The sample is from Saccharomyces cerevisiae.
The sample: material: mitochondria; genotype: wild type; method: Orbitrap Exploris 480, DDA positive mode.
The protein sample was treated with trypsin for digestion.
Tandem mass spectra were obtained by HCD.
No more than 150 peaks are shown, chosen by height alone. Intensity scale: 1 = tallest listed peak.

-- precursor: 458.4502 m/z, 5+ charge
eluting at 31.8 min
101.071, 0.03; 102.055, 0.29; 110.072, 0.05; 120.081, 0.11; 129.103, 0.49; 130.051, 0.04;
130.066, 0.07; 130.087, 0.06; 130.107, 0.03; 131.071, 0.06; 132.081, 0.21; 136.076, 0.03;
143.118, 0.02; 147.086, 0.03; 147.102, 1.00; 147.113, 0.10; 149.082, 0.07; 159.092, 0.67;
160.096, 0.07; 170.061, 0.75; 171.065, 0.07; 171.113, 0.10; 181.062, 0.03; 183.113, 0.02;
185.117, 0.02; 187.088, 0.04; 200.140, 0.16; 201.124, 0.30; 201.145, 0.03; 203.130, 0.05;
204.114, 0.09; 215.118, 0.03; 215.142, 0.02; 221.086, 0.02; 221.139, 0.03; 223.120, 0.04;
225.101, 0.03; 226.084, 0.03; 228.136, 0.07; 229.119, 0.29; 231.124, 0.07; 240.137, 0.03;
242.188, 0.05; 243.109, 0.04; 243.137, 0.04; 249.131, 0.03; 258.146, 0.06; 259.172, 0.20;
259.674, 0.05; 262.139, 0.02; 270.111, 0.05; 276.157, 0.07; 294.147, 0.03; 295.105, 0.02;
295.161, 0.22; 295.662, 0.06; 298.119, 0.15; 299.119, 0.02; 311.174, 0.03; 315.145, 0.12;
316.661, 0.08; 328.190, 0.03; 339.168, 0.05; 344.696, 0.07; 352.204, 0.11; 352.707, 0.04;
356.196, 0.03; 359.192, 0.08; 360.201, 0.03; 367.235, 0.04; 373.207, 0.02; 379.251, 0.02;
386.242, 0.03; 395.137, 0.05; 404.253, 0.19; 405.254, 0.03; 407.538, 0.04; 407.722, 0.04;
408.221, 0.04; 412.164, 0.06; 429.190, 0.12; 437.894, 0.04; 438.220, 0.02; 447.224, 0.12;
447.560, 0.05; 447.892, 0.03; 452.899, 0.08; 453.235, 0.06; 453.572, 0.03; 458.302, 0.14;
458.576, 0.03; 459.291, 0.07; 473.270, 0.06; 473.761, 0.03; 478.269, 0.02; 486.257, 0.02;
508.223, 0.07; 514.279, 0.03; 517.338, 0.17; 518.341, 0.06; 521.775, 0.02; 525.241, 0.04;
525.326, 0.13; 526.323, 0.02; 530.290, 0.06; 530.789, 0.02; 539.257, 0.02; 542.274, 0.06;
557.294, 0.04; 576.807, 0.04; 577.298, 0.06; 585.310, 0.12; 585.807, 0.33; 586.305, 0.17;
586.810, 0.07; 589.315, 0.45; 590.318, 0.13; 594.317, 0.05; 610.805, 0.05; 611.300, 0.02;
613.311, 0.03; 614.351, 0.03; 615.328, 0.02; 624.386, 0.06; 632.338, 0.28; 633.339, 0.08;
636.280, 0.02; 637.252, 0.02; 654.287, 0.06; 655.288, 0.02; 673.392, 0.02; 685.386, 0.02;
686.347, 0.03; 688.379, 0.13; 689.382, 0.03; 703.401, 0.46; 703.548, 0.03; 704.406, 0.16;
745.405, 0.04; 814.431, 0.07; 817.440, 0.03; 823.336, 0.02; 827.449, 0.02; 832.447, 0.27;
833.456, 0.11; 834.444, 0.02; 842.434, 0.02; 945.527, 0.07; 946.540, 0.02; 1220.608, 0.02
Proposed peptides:
1) IKHPSYTLKPGDMFSVKPDK (prob. 0.90)
Mods: none
Bonds covered: 8 of 19
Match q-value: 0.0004
Source protein: Small ribosomal subunit protein uS4m (NAM9, P27929)
Position in protein: 137-156
Protein's organism: Saccharomyces cerevisiae
Residues whose order the peaks leave open: I1-K2, P4-T7, L8-K9, P10-F14, S15-K17
What each peak is:
- 110.072: imm H
- 120.081: imm F
- 129.103: y1-H2O
- 130.087: y1-NH3
- 136.076: imm Y
- 147.113: y1
- 242.188: b2
- 262.139: y2
- 328.190: y6-H2O 2+
- 359.192: y3
- 379.251: b3
- 407.538: y11 3+
- 610.805: y11 2+
- 673.392: y6
- 827.449: b7
- 1220.608: y11